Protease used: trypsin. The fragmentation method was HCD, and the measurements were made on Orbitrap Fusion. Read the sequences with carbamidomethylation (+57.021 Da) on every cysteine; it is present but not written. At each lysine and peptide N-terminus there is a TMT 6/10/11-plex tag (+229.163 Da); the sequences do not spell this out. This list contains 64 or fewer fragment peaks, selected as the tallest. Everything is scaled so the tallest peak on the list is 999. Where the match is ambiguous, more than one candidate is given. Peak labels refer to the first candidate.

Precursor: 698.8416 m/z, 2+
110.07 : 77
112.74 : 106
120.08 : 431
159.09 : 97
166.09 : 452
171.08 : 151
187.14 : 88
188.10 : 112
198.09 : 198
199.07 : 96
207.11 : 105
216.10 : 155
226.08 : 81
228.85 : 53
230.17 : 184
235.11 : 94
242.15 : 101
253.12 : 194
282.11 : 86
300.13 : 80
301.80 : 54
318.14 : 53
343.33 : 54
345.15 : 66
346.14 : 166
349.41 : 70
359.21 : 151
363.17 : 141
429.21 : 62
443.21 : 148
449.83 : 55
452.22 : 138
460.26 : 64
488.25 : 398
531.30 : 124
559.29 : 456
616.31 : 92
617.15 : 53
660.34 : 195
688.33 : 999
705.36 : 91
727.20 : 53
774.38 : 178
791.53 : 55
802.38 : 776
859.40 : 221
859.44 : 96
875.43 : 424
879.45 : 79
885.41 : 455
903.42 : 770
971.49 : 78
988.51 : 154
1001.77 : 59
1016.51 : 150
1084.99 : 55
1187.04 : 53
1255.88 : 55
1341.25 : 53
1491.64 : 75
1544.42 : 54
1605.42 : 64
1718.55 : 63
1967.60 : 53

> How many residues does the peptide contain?
Number of residues: 10.

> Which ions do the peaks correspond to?
166.09 [y1], 253.12 [y2], 359.21 [b1], 488.25 [b2], 559.29 [b3], 688.33 [b4], 802.38 [b5], 903.42 [b6], 1016.51 [b7], 235.11 [y2-H2O], 363.17 [y3-H2O], 885.41 [b6-H2O], 460.26 [a2], 531.30 [a3], 660.34 [a4], 774.38 [a5], 875.43 [a6], 988.51 [a7], 188.10 [int NT-CO], 198.09 [int NT-H2O], 216.10 [int NT], 242.15 [int LQ], 120.08 [F immonium], 230.17 [whole tag]

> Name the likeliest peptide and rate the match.
EEAENTLQSF, 0.99